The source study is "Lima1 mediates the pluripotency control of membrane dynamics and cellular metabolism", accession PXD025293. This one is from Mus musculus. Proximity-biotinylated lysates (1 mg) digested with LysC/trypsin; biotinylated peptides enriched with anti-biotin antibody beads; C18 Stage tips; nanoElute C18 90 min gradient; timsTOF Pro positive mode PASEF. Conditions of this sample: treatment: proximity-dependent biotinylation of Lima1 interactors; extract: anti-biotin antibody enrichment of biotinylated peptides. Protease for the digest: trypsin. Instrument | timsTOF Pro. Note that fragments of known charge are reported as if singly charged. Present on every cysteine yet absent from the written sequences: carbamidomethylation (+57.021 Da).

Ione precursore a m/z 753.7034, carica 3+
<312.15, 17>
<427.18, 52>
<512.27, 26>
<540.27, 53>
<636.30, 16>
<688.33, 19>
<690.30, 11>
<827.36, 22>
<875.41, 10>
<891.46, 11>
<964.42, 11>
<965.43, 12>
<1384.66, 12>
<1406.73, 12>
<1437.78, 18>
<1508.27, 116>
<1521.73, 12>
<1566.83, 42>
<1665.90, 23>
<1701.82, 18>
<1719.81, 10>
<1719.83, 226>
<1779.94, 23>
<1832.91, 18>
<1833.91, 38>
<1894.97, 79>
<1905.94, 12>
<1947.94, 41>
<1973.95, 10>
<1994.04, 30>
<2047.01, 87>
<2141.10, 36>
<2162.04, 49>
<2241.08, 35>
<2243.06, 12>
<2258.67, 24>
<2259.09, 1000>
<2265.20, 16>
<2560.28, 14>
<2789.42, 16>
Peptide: PDVDLPTHLGLHHHGEEAER
Match confidence: confident, 99%
Monoisotopic mass: 2258.0828 Da | Error: +2.4 ppm | Cleavages seen: 11 of 19 | Protein: RNA polymerase II-associated protein 1 (Rpap1, Q80TE0) | Residues the ladder does not order: P6-T7, G10-H12, G15-R20
Fragment annotation:
312.15 → b3+
427.18 → b4+
512.27 → a5+
540.27 → b5+
636.30 → y11++
690.30 → y6+
827.36 → y7+
875.41 → b8+
964.42 → y8+
1384.66 → y12+
1521.73 → y13+
1701.82 → y15-H2O+
1719.83 → y15+
1832.91 → y16+
1833.91 → y16+ M+1
1947.94 → y17+
2047.01 → y18+
2162.04 → y19+
2259.09 → precursor+